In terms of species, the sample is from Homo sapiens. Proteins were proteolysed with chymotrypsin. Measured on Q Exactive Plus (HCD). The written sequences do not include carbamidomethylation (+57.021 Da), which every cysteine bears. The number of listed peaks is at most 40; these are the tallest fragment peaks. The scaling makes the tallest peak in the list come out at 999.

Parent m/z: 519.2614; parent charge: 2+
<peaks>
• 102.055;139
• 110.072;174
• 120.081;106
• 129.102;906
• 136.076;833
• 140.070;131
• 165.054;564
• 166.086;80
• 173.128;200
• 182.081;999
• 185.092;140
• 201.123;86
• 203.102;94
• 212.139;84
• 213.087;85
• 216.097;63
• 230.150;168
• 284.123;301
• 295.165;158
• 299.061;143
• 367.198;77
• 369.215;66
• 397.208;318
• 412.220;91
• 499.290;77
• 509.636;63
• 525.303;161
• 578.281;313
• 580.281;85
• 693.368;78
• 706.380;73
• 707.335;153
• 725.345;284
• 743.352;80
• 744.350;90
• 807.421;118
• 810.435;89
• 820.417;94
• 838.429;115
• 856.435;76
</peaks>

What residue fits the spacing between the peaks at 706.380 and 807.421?
A residue mass of 101.048, that of threonine (T), matches the observed gap of 101.041.

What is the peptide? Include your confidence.
ETTKPGELY
Certainty: 99%

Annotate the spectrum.
a1 = 102.055, Y immonium = 136.076, y1 = 182.081, a2 = 203.102, internal-TK-H2O = 212.139, b2-H2O = 213.087, internal-TK = 230.150, internal-PGE = 284.123, y2 = 295.165, internal-PGEL = 397.208, internal-KPGE = 412.220, y5 = 578.281, y6 = 706.380, b7-H2O = 725.345, b7 = 743.352, y7 = 807.421, b8-H2O = 838.429, b8 = 856.435